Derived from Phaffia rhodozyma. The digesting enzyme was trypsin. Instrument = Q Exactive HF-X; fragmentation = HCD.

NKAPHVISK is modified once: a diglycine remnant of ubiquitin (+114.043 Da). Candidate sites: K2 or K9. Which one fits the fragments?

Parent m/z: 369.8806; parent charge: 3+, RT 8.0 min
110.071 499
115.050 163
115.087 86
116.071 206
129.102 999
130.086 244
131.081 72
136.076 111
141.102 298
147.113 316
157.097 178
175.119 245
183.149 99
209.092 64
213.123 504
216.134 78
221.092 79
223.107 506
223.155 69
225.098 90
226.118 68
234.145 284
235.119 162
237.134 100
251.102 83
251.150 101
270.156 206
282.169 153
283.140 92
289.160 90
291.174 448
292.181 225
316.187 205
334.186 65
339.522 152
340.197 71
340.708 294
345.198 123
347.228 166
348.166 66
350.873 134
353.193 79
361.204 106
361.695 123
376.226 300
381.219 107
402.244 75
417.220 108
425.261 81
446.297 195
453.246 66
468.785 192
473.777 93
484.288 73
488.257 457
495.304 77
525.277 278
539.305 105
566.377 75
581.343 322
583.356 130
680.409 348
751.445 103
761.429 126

The signal assigned to y1 at 147.113, y7^2+ at 376.226 and y6 at 680.409 is compatible with K2 and not with K9. The peptide is NK(gg)APHVISK; the site is K2.

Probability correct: 0.99
Labelled peaks: 129.102 is y1-H2O, 110.071 is imm H, 680.409 is y6, 147.113 is y1, 376.226 is y7^2+, 340.708 is y6^2+, 234.145 is y2, 525.277 is b4, 130.086 is y1-NH3, 292.181 is y5^2+, 446.297 is y4, 347.228 is y3, 583.356 is y5, 751.445 is y7, 216.134 is y2-H2O, 334.186 is internal PHV